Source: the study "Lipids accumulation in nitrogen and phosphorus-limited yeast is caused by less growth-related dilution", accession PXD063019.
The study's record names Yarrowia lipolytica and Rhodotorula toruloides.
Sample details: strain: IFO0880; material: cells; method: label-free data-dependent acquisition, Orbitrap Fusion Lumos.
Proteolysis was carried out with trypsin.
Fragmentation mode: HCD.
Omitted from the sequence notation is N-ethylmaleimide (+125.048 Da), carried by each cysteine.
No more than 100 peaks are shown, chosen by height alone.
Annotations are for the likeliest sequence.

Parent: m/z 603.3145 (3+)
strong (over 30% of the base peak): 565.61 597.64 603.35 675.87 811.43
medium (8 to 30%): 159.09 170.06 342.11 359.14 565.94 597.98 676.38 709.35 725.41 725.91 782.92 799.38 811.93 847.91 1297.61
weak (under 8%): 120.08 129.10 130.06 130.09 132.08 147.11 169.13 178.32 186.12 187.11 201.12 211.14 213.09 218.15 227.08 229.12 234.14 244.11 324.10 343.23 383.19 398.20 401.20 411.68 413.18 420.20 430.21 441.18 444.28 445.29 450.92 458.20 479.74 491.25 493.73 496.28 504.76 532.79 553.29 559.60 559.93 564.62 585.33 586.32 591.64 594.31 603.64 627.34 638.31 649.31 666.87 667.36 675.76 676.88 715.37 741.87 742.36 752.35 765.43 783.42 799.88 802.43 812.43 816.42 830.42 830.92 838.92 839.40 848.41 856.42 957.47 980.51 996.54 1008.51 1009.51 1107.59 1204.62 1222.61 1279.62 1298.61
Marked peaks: 147.11: y1 +K | 343.23: y3 +PV | 586.32: y6 +GGE | 715.37: y7 +E | 996.54: y10 +PAL | 627.34: y12(2+) +TR | 675.87: y13(2+) +P | 725.41: y14(2+) +V | 782.92: y15(2+) +D | 811.43: y16(2+) +G | 244.11: b2 +WG | 359.14: b3 +D | 458.20: b4 +V | 129.10: y1-H2O | 130.09: y1-NH3 | 666.87: y13-H2O(2+) | 667.36: y13-NH3(2+) | 802.43: y16-H2O(2+) | 1204.62: b11-H2O | 430.21: a4 | 597.64: precursor-NH3(3+) | 159.09: immonium W | 597.98: precursor-NH3(3+) iso1 | 676.38: y13(2+) iso1 | 676.88: y13(2+) iso2 | 725.91: y14(2+) iso1 | 783.42: y15(2+) iso1 | 811.93: y16(2+) iso1 | 812.43: y16(2+) iso2
Assignment: WGDVPTRPALEGGEPVK
Estimated probability: 99%
Calculated mass: 1806.9264 Da | Intensity explained: 52% | Bond coverage: 10 of 16 | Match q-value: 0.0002 | Stretches of unproven order: T6-R7, P8-L10, G12-E14, P15-V16
Another precursor seems to contribute: IPDGKPENTFAFSGEAK, 3+, precursor 603.30. Ions: 211.14: b2 | 218.15: y2 | 383.19: b4 | 491.25: y5 | 638.31: y6 | 709.35: y7 | 856.42: y8 | 957.47: y9 | 1297.61: y12